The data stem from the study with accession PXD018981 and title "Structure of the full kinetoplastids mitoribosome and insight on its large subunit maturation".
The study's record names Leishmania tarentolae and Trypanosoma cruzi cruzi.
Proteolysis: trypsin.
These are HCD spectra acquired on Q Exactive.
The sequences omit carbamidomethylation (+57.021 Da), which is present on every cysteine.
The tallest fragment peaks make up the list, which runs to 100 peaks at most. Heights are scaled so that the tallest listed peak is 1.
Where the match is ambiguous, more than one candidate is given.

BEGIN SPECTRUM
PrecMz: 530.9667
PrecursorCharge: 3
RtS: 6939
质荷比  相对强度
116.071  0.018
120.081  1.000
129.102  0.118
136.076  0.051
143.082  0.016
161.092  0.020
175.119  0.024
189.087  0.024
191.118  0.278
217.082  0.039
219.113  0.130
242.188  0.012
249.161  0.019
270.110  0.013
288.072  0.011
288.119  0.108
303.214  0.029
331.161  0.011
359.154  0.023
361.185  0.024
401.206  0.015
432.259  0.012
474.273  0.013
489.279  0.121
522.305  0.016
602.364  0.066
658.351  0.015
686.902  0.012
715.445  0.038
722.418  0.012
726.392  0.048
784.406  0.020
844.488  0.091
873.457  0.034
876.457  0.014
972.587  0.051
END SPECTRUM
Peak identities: y2 at 303.214, y3 at 432.259, y4 at 489.279, y5 at 602.364, y6 at 715.445, y7 at 844.488, y8 at 972.587, y12^2 at 686.902, y13^2 at 722.418, b2 at 219.113, b8 at 876.457, y1-H2O at 129.102, a2 at 191.118, int. TD-CO at 189.087, int. TD at 217.082, int. LK at 242.188, int. ATD-H2O at 270.110, int. ATD at 288.119, int. ATDA at 359.154, int. TDAL at 401.206, immonium F at 120.081
Proposed peptides:
1. FATDALKELLGERK, probability 99%
Modifications: none; Formula: C71H119N19O22; Error: +0.4 ppm; Share of listed intensity explained: 87%; Bond coverage: 9 of 13; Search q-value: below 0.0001; From protein: Uncharacterized protein (LtaPh_2706400, A0A640KK59); Position in protein: 381-394; Protein's organism: Leishmania tarentolae; Precursor neutral mass: 1589.878 Da; Residues the ladder does not order: T3-L6, R13-K14